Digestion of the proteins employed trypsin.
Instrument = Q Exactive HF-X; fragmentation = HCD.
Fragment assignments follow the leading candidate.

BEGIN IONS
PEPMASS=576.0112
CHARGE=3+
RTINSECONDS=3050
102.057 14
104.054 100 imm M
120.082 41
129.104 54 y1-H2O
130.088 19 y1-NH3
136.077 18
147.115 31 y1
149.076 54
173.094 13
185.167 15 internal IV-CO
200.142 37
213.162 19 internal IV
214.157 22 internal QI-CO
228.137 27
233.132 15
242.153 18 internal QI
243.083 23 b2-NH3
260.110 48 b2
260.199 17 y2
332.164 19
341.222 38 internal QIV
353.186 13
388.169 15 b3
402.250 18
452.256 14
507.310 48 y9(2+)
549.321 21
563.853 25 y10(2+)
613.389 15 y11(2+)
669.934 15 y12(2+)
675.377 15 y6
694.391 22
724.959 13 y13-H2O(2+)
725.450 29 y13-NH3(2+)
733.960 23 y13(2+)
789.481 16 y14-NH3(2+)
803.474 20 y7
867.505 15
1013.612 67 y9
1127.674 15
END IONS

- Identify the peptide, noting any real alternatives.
  MQQIVLPIKDSNVLK
Certainty: confident, 99%

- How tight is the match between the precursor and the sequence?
  The calculated value is m/z 576.0026, and the resulting error is +15.0 ppm.

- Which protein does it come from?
  Integrase/recombinase plasmid associated, putative (C122C_0165, A0ABP2B524, Leuconostoc gasicomitatum), residues 1 to 15.